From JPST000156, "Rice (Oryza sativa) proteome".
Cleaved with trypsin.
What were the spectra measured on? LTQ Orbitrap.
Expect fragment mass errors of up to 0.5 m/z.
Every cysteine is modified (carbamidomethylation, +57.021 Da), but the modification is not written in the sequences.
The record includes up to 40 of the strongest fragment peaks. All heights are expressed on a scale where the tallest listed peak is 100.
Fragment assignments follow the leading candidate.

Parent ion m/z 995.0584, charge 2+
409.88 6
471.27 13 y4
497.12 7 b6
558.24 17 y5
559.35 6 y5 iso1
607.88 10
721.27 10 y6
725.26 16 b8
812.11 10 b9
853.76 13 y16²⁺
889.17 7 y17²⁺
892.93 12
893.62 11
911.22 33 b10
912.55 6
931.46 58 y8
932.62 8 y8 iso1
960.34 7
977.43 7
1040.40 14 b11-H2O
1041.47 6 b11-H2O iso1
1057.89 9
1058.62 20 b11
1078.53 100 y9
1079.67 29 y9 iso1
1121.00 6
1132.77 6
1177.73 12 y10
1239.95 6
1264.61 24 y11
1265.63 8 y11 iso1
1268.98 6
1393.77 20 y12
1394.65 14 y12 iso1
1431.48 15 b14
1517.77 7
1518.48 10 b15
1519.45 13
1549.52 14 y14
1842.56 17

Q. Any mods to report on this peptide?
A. Nope.

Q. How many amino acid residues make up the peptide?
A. A total of 19 residues.

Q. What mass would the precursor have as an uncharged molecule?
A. Neutral mass: 1988.102 Da; formula: (m/z − 1.00728) × 2.

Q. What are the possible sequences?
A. LVAGVGVESVFPLYSPNIK
Est. probability: 0.99
Other contenders: nothing close

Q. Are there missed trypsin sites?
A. None were missed.

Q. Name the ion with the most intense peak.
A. The ion at m/z 1078.53 is y9, corresponding to the last 9 residues (FPLYSPNIK), charge 1+.